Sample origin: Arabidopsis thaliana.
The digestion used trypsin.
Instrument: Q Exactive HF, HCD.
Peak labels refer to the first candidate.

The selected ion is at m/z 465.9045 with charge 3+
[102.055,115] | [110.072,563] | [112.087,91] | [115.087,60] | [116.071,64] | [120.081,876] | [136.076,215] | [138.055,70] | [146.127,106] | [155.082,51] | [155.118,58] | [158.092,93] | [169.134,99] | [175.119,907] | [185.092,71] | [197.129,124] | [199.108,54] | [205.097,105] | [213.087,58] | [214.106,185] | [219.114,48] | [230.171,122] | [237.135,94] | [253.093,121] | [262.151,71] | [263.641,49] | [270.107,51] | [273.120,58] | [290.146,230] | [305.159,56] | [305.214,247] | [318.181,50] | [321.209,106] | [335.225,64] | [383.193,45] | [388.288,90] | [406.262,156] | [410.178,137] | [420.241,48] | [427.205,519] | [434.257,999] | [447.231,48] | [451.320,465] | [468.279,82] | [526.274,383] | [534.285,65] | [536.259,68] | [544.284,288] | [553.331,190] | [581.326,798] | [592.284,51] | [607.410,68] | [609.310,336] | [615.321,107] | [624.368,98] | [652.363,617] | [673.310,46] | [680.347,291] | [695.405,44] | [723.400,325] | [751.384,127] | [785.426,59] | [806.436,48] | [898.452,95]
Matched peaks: 175.12 is y1 +R | 290.15 is y2 +D | 427.21 is y3 +H | 214.11 is y3(2+) | 526.27 is y4 +V | 263.64 is y4(2+) | 673.31 is y5 +M[Oxidation] | 434.26 is b1 +[TMTpro]-E | 581.33 is b2 +F | 652.36 is b3 +A | 723.40 is b4 +A | 158.09 is y1-NH3 | 273.12 is y2-NH3 | 410.18 is y3-NH3 | 609.31 is y5-CH4SO | 680.35 is y6-CH4SO | 751.38 is y7-CH4SO | 898.45 is y8-CH4SO | 806.44 is b5-CH4SO | 406.26 is a1 | 553.33 is a2 | 624.37 is a3 | 695.41 is a4 | 219.11 is internal-FA | 237.14 is internal-VH | 253.09 is internal-HD | 102.06 is Imm-E | 110.07 is Imm-H | 112.09 is Imm-R-NH3 | 120.08 is Imm-F | 305.21 is tag ion
Candidate: [TMTpro]-EFAAM[Oxidation]VHDR (confidence 99%)
Monoisotopic mass: 1394.6937 Da
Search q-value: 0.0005
Order not shown by the fragments: none